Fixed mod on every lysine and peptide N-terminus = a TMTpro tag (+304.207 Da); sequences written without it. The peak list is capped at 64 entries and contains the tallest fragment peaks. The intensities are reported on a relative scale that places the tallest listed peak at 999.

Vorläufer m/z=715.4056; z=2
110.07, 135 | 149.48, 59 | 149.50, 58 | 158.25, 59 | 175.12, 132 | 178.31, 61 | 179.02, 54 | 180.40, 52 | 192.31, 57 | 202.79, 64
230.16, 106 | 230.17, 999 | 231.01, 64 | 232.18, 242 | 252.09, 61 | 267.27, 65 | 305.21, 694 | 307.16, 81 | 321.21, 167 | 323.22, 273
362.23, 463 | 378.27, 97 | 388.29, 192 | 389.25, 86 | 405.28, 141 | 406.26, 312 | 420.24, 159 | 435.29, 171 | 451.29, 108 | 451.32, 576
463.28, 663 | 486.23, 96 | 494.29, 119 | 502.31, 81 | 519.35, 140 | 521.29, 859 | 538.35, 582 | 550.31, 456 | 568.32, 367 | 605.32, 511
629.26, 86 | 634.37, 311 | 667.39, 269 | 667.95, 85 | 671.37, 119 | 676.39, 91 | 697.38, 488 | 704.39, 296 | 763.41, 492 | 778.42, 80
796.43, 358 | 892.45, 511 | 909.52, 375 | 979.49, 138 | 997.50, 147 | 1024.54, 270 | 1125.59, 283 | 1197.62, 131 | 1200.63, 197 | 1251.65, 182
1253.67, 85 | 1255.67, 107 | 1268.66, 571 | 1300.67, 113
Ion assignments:
- y(1), 451.32
- y(2), 538.35
- y(3), 667.39
- y(4), 796.43
- y(5), 909.52
- y(6), 1024.54
- b(1), 406.26
- b(2), 521.29
- b(3), 634.37
- b(4), 763.41
- b(5), 892.45
- b(6), 979.49
- y(4)-18, 778.42
- a(1), 378.27
- cleaved tag, 305.21
Sequences that fit:
1) TDIEESK (0.99)
Precursor mass error: +0.6 ppm
Intensity explained: 38%
Cleavages seen: 6 of 6
Source protein: Homer protein homolog 2 (Homer2, Q9QWW1)
Species: Mus musculus
Measured neutral mass: 1428.797 Da

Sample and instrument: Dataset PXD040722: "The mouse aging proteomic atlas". Material from Mus musculus was analysed. The sample: strain: C57BL/6J; genotype: wild type; mixed in run: ages 6, 15, 24 and 30 months. Digestion of the proteins employed trypsin. The experiment used Orbitrap Fusion Lumos as its mass spectrometer.